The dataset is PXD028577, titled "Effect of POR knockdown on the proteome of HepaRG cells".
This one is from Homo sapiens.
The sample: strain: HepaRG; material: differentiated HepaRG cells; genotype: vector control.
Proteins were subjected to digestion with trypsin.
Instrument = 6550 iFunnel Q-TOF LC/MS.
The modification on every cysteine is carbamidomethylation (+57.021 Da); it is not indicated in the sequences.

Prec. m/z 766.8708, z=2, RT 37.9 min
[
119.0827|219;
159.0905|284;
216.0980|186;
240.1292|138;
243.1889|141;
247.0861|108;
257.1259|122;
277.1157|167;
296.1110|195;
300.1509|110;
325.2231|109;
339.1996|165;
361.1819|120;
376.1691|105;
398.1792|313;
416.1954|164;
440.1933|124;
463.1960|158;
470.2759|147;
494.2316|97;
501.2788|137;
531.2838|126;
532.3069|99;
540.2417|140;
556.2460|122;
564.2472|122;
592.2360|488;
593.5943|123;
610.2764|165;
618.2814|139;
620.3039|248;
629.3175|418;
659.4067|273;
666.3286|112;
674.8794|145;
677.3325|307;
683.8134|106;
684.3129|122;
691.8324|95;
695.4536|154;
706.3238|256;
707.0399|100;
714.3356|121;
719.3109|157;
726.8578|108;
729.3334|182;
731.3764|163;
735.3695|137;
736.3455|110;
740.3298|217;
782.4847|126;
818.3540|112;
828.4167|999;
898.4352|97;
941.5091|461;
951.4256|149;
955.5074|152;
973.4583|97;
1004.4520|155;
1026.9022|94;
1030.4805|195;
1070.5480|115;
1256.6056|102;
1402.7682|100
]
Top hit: FEWELPLDEAQR
Confidence: 99%
Modified residues: none | Theoretical neutral mass: 1531.7307 Da | Precursor mass error: -2.4 ppm | Explained intensity: 32% | Bonds covered: 7 of 11 | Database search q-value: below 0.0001 | Protein match: Extended synaptotagmin-1 (ESYT1, Q9BSJ8) | Position in protein: 1041-1052 | Protein's organism: Homo sapiens | Order not shown by the fragments: F1-E2, E9-R12
Explained peaks:
imm. W 159.0905
b2 277.1157
b3 463.1960
b4 592.2360
y5 618.2814
y10-NH3(2+) 620.3039
y6-NH3 714.3356
y6 731.3764
y7 828.4167
y8 941.5091
b8 1030.4805
y9 1070.5480
y10 1256.6056